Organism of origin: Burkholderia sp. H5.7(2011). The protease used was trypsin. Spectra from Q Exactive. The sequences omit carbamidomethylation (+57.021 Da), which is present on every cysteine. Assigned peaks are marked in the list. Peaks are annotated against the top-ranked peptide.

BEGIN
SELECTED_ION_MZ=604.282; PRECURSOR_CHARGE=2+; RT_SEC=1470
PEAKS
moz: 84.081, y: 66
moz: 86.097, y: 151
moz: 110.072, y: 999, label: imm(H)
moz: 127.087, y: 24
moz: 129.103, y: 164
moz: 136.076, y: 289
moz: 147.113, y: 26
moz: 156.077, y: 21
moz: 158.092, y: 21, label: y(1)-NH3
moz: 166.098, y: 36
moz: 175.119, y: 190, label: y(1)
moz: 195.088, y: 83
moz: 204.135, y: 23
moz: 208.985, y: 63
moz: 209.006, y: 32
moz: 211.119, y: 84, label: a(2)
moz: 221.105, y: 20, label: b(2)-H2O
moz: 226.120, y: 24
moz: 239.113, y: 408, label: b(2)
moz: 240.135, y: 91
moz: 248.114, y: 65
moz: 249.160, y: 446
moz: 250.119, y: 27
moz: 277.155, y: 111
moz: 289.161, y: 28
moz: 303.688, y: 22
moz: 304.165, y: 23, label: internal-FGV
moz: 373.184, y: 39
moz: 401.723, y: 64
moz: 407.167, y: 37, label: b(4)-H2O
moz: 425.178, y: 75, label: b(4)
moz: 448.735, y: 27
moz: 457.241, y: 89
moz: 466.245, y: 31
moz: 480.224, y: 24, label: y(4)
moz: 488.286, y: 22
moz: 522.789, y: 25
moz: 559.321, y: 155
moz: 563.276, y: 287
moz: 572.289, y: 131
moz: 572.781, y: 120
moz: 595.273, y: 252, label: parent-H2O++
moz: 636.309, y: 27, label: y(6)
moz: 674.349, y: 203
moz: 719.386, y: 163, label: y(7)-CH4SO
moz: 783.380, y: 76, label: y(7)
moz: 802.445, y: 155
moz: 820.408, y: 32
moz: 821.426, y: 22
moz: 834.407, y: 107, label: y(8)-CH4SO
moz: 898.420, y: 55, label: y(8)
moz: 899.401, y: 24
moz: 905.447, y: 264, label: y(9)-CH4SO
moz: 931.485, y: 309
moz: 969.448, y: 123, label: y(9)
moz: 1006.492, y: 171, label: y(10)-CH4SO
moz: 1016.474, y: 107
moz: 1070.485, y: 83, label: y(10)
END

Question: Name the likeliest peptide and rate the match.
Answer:
1) HTADFGVTM[Oxidation]GR 0.99
Probable second peptide in the scan: YIEKDAALER/2 at m/z 604.32, with b(2) at 277.155 | y(4) at 488.286 | y(5) at 559.321 | y(6) at 674.349 | y(7) at 802.445 | y(8) at 931.485